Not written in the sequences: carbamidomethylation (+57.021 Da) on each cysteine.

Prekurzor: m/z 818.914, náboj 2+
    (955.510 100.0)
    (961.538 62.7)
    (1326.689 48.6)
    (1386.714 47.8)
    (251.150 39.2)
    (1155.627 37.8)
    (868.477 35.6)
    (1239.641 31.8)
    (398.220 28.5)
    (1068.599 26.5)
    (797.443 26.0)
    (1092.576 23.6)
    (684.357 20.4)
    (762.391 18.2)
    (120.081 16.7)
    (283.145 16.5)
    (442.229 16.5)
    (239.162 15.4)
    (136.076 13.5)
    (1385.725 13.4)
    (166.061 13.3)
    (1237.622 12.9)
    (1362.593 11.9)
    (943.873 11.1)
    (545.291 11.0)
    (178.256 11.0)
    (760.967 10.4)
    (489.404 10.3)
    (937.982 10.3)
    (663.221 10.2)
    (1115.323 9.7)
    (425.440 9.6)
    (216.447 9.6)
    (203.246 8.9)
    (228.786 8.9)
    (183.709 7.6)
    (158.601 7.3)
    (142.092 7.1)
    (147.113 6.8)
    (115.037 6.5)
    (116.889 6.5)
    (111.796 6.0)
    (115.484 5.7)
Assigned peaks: {"y9": 955.510, "y13": 1326.689, "y11": 1155.627, "y8": 868.477, "y10": 1068.599, "y7": 797.443, "y6": 684.357, "immonium F": 120.081, "a2": 283.145, "y4": 442.229, "immonium Y": 136.076}
Proposed peptide: FYGNSLSAILEGEAR[Label:13C(6)15N(4)], probability 99%
Formula: C66[13C]6H111N15[15N]4O24; Bond coverage: 8 of 14; Organism: Homo sapiens; Measured neutral mass: 1635.813 Da; Residues the ladder does not order: F1-Y2, G3-N4, L10-E11, G12-R15

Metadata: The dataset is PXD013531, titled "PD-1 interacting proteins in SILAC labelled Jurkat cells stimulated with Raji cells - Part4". Sample: Homo sapiens. Proteolytic enzyme: trypsin. MS/MS acquired on Orbitrap Fusion Lumos. Charge deconvolution was applied to those fragments whose charge was readable.